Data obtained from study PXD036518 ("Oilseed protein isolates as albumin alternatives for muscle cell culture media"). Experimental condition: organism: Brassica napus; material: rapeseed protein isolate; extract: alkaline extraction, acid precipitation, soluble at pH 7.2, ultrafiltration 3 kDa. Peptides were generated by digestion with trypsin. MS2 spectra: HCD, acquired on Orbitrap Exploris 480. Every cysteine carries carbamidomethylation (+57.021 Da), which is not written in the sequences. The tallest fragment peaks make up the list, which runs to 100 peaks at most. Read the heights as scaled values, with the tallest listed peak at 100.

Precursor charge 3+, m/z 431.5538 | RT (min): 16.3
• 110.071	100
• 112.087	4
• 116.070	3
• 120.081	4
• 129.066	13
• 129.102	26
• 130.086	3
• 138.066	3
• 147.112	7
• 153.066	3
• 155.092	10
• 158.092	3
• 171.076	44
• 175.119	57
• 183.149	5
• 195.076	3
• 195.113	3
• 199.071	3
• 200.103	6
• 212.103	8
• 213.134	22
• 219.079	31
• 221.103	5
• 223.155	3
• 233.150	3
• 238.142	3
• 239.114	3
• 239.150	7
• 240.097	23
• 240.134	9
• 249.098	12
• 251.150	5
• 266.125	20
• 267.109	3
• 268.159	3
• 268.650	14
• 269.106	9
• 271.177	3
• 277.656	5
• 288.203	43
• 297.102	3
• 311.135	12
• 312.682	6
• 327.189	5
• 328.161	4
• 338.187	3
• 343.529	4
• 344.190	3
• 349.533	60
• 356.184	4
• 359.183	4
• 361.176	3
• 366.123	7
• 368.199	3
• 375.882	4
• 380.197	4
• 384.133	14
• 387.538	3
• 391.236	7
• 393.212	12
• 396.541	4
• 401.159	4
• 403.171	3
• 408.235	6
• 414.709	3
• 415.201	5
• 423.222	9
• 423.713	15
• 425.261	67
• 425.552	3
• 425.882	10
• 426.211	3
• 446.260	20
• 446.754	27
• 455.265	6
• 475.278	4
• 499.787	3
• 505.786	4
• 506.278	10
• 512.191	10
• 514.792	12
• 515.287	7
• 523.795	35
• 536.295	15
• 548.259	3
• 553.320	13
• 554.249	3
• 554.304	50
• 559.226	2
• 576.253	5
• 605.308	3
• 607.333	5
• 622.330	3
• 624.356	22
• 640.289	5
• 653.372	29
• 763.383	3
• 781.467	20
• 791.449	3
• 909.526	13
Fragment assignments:
110.071 Imm-H
112.087 Imm-R-NH3
158.092 y1-NH3
175.119 y1
213.134 y3²⁺
219.079 a2
223.155 HI-CO internal
239.114 EH-CO internal
249.098 EH-H2O internal
251.150 HI internal
266.125 HQ internal
267.109 EH internal
268.650 y4-H2O²⁺
269.106 MH internal
271.177 y2-NH3
277.656 y4²⁺
288.203 y2
327.189 y5²⁺
349.533 y8³⁺
361.176 b6-H2O²⁺
366.123 b3-H2O
384.133 b3
391.236 y6²⁺
393.212 y9³⁺
408.235 y3-NH3
425.261 y3
425.552 parent-H2O³⁺
425.882 parent-NH3³⁺
446.260 y7-H2O²⁺
446.754 y7-NH3²⁺
455.265 y7²⁺
512.191 b4
514.792 y8-H2O²⁺
515.287 y8-NH3²⁺
523.795 y8²⁺
536.295 y4-H2O
554.304 y4
640.289 b5
653.372 y5
781.467 y6
909.526 y7
Sequence: DMHQKVEHIR
ID confidence: 50%
Also possible: DMHQKVEHLR (prob. 50%)
Measured neutral mass: 1291.640 Da